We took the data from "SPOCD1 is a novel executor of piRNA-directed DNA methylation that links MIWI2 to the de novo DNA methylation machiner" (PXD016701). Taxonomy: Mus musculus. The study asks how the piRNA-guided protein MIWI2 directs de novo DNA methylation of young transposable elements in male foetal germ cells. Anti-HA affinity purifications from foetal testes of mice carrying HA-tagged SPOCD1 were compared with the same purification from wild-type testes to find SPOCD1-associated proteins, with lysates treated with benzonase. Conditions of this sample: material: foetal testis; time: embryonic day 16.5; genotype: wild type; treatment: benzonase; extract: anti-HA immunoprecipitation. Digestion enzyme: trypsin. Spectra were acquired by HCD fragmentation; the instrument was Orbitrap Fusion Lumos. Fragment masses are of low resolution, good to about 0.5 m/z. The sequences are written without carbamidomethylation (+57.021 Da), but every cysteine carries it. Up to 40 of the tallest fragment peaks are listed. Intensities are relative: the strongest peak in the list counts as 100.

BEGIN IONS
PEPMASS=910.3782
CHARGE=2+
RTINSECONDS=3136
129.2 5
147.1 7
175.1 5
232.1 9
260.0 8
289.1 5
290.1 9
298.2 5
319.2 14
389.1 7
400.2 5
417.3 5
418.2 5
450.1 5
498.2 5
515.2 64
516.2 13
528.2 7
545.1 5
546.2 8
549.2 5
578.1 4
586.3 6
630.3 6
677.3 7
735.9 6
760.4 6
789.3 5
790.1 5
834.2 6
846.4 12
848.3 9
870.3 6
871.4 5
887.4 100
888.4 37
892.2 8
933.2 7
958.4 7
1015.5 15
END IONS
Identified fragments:
- y1, 175.1
- y2 or a2, 232.1
- b2, 260.0
- y3, 319.2
- b3, 389.1
- y4-18, 400.2
- y4, 418.2
- y5-17, 498.2
- y5, 515.2
- y5 isotope, 516.2
- b4, 549.2
- y6, 630.3
- b5, 677.3
- y8-17, 870.3
- y8, 887.4
- y8 isotope, 888.4
- b8, 933.2
- y9, 958.4
- y10, 1015.5
First choice: VCECQQGAPCDPVSGR
Confidence: firm
Elemental formula: C70H114N24O27S3 | Theoretical neutral mass: 1818.7447 Da | Mass error: -1.6 ppm | Intensity explained: 71% | Bonds covered: 12 of 15 | Protein: Multiple epidermal growth factor-like domains protein 6 (Megf6, Q80V70) | Species: Mus musculus | Residues the ladder does not order: V1-C2, P9-C10, S14-G15